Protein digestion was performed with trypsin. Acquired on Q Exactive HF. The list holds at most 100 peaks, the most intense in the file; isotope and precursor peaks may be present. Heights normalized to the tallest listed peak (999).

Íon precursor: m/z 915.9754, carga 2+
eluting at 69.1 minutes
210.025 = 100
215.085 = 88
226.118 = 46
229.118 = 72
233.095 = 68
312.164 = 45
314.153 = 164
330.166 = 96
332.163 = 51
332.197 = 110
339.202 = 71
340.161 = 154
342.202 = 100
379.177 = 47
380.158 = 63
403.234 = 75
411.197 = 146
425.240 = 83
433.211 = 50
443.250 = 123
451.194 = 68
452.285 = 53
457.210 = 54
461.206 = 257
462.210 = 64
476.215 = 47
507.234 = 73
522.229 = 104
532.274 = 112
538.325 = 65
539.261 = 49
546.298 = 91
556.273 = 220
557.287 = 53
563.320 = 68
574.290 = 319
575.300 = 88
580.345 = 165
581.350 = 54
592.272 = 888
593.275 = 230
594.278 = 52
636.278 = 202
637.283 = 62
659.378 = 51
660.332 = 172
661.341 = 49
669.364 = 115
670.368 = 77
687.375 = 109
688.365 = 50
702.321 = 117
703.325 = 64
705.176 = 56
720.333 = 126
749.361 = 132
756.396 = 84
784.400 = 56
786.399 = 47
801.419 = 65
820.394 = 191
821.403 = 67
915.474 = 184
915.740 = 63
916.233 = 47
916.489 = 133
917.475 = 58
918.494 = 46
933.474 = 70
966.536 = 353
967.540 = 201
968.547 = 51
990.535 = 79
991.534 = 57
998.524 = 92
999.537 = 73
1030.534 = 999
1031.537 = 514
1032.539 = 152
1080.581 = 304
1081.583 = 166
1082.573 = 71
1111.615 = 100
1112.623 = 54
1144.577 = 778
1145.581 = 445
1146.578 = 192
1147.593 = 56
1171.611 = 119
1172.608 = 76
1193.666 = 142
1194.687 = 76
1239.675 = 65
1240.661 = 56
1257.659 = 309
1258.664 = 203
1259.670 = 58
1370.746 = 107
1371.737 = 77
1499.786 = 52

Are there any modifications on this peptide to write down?
Modified: yes (oxidation on M15).

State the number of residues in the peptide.
Number of residues: 16.

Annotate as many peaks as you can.
| m/z | ion |
|---|---|
| 379.18 | y3 +GM[+15.9949]R |
| 507.23 | y4 +Q |
| 636.28 | y5 +E |
| 749.36 | y6 +I |
| 820.39 | y7 +A |
| 933.47 | y8 +I |
| 1030.53 | y9 +P |
| 1144.58 | y10 +N |
| 1257.66 | y11 +I |
| 1370.75 | y12 +L |
| 1499.79 | y13 +E |
| 233.10 | b2 +MT |
| 332.16 | b3 +V |
| 461.21 | b4 +E |
| 574.29 | b5 +L |
| 687.38 | b6 +I |
| 801.42 | b7 +N |
| 756.40 | y7-CH4SO |
| 966.54 | y9-CH4SO |
| 1080.58 | y10-CH4SO |
| 1193.67 | y11-CH4SO |
| 215.09 | b2-H2O |
| 314.15 | b3-H2O |
| 669.36 | b6-H2O |
| 433.21 | a4 |
| 546.30 | a5 |
| 659.38 | a6 |
| 229.12 | internal-VE |
| 330.17 | internal-TVE |
| 342.20 | internal-VEL |
| 443.25 | internal-TVEL |
| 462.21 | b4 M+1 |
| 637.28 | y5 M+1 |
| 670.37 | b6-H2O M+1 |
| 821.40 | y7 M+1 |
| 967.54 | y9-CH4SO M+1 |
| 968.55 | y9-CH4SO M+2 |
| 1031.54 | y9 M+1 |
| 1032.54 | y9 M+2 |
| 1081.58 | y10-CH4SO M+1 |
| 1145.58 | y10 M+1 |
| 1146.58 | y10 M+2 |
| 1258.66 | y11 M+1 |
| 1259.67 | y11 M+2 |

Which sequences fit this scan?
MTVELINPIAIEQGM[+15.9949]R, 0.99

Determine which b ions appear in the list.
b2, b3, b4, b5, b6 and b7.

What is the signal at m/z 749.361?
The ion y6 gives the peak at m/z 749.361; it corresponds to the last 6 residues (IEQGMR), charge 1+.